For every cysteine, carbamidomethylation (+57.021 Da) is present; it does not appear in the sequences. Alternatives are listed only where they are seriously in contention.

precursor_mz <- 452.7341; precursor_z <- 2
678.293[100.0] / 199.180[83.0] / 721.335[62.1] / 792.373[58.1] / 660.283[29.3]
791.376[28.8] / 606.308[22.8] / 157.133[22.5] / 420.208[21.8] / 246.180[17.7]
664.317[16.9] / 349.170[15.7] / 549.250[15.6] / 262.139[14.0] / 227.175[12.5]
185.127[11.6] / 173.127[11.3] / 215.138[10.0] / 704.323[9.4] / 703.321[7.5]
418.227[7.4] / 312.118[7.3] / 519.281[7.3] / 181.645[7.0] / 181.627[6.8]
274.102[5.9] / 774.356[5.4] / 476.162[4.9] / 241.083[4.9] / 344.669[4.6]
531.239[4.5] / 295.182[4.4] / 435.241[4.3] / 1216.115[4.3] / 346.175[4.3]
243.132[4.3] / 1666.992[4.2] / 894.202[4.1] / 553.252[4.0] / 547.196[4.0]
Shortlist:
1. LIEEASDK [0.99]
Monoisotopic mass: 903.4549 Da | Bonds covered: 6 of 7 | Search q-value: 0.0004 | Order not shown by the fragments: D7-K8
Fragment assignments: [(262.139, "y2"), (349.170, "y3"), (420.208, "y4"), (549.250, "y5"), (678.293, "y6"), (791.376, "y7"), (227.175, "b2"), (531.239, "y5-H2O"), (660.283, "y6-H2O"), (774.356, "y7-NH3"), (199.180, "a2"), (215.138, "IE-CO internal"), (243.132, "IE internal"), (274.102, "ASD internal")]
Looks chimeric with: LADSTGDVK/2 at m/z 453.23, with b2 185.127, y2 246.180, y4 418.227, y6 606.308, y7 721.335, y8 792.373

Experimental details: This sample is of Saccharomyces cerevisiae origin. Experimental condition: strain: BY4741; material: isolated vacuoles; genotype: vps35 deletion; time: stationary phase. The protease here was trypsin. Fragmentation was carried out by HCD, with Orbitrap Eclipse as the instrument.